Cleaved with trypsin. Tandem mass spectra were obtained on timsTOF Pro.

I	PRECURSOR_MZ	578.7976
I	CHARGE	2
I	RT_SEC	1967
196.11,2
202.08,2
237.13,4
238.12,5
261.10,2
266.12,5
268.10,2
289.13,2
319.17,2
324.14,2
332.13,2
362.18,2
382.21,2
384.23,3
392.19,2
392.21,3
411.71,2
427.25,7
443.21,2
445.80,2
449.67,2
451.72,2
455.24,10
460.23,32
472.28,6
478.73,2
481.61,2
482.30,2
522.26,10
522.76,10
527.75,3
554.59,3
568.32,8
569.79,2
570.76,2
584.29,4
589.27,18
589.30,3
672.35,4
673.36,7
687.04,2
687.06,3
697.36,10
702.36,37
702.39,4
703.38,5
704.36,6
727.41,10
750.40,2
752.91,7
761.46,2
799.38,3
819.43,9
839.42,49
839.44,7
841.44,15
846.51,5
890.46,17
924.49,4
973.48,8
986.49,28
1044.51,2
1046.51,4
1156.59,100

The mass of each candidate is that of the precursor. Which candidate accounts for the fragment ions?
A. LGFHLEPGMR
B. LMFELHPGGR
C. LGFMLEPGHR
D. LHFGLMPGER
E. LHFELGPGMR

Select A (LGFHLEPGMR). Matched b and y ions by option: 9 for A, 2 for B, 3 for C, 5 for D and 3 for E.

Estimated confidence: high
Labelled peaks: 460.23 [y4] | 589.27 [y5] | 702.36 [y6] | 839.42 [y7] | 986.49 [y8] | 522.26 [y9 2+] | 455.24 [b4] | 568.32 [b5] | 697.36 [b6] | 289.13 [y2-NH3] | 443.21 [y4-NH3] | 569.79 [precursor-H2O 2+] | 1156.59 [precursor] | 522.76 [y9 2+ iso1]
Probably mixed in: TYAFAEPDIK/2 at m/z 577.79, with 472.28 [y4] | 672.35 [y6] | 819.43 [y7] | 890.46 [y8]